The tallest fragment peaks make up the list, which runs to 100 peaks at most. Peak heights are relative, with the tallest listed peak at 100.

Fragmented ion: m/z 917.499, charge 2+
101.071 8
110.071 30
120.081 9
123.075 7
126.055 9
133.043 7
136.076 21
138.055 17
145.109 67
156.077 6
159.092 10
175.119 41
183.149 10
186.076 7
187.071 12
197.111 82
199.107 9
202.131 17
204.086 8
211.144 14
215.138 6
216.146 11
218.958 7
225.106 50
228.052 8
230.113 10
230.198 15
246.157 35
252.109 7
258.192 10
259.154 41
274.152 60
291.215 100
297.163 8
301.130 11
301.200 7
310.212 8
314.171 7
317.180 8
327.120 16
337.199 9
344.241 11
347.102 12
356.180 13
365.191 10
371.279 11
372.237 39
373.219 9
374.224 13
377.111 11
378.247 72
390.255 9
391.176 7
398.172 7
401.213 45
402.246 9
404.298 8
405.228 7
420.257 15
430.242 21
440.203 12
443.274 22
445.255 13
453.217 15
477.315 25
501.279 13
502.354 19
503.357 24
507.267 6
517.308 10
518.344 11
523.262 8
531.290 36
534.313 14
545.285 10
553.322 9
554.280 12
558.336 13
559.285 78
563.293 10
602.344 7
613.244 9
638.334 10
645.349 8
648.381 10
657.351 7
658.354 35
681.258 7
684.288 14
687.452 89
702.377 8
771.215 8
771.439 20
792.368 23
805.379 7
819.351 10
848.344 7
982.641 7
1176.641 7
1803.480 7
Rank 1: (itraq4)-EVGEVLC(cam)TDPLVSK(itraq4)
Chance of being right: 99%
Chemical formula: C74[13C]6H136N18[15N]2O26S | Theoretical neutral mass: 1832.9797 Da | Backbone bonds with an ion: 10 of 13 | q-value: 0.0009 | Organism: Mus musculus
What each peak is: [(291.215, "y1+"), (378.247, "y2+"), (477.315, "y3+"), (687.452, "y5+"), (1176.641, "y9+"), (274.152, "b1+"), (373.219, "b2+"), (430.242, "b3+"), (559.285, "b4+"), (658.354, "b5+"), (771.439, "b6+"), (246.157, "a1+"), (402.246, "a3+"), (531.290, "a4+"), (310.212, "PLV internal"), (377.111, "C(cam)TD internal"), (133.043, "immonium C(cam)"), (145.109, "whole tag")]

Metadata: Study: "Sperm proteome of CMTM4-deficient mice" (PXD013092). The biological source of the sample is Mus musculus. Experimental condition: material: sperm; itraq mix: Cmtm4 knockout and wild type. The proteins were cleaved with trypsin. The peptides were measured on Q Exactive.